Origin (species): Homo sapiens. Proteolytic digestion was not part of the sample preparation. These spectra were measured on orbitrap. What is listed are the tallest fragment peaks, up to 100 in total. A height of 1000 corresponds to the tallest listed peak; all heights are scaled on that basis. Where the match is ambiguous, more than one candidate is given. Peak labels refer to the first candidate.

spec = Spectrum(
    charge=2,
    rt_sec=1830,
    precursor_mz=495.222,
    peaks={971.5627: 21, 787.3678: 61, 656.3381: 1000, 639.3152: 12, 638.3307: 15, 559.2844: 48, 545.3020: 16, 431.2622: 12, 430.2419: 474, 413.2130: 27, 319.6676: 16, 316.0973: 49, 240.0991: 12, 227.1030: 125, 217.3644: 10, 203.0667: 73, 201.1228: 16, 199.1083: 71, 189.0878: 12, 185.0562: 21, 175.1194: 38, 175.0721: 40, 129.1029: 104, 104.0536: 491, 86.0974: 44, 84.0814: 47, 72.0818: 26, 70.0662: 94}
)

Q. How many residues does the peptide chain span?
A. The peptide is 9 residues long.

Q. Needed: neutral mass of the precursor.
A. A neutral mass of 988.429 Da follows from (m/z − 1.00728) × 2.

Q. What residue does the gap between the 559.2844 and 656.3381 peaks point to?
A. The gap comes to 97.0537. The residue that fits is proline (P), residue mass 97.0528.

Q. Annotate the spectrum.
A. 70.0662 (P immonium), 104.0536 (M immonium), 175.0721 (a2), 175.1194 (y1), 185.0562 (b2-H2O), 199.1083 (int PE-CO), 203.0667 (b2), 227.1030 (int PE), 316.0973 (b3-H2O), 319.6676 (y6-H2O++), 413.2130 (y4-NH3), 430.2419 (y4), 559.2844 (y5), 638.3307 (y6-H2O), 639.3152 (y6-NH3), 656.3381 (y6)

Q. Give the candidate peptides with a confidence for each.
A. DSMPEPASR
Reliability: high

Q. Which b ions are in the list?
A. b2.

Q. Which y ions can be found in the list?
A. y1, y4, y5 and y6.

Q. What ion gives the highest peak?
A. m/z 656.3381 = y6; the last 6 residues (PEPASR), charge 1+.

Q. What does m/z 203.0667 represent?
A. Ion: b2. m/z: 203.0667. Corresponds to the first 2 residues (DS), charge 1+.